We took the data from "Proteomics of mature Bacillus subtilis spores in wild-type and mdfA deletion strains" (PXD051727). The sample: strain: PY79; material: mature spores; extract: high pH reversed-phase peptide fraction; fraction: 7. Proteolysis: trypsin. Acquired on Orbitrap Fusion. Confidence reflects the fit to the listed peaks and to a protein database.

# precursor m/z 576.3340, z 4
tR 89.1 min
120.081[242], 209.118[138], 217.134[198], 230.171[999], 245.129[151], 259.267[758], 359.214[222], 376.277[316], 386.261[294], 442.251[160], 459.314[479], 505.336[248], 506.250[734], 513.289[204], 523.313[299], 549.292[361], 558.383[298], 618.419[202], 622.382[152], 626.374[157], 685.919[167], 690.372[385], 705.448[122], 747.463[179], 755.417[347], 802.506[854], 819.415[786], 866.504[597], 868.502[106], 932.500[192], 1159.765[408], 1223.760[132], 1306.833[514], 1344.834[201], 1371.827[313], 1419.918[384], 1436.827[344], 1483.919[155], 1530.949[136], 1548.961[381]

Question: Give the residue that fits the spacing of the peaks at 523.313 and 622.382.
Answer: Spacing 99.069 -> valine (V), residue mass 99.068.

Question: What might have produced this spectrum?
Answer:
#1 [+229.1629]-EM[+15.9949]ALELFK[+229.1629]PFVM[+15.9949]K[+229.1629] | 0.99

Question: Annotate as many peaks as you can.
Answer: 376.277: y1 | 523.313: y2 | 622.382: y3 | 866.504: y5 | 1223.760: y6 | 685.919: y7 2+ | 1483.919: y8 | 359.214: b1 | 506.250: b2 | 690.372: b4 | 819.415: b5 | 932.500: b6 | 1436.827: b8 | 459.314: y2-CH4SO | 558.383: y3-CH4SO | 705.448: y4-CH4SO | 802.506: y5-CH4SO | 1159.765: y6-CH4SO | 1306.833: y7-CH4SO | 1419.918: y8-CH4SO | 1548.961: y9-CH4SO | 442.251: b2-CH4SO | 513.289: b3-CH4SO | 626.374: b4-CH4SO | 755.417: b5-CH4SO | 868.502: b6-CH4SO | 549.292: a3 | 618.419: internal LFK[+229.1629] | 747.463: internal ELFK[+229.1629] | 120.081: immonium F | 230.171: cleaved tag

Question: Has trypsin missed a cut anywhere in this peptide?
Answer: No.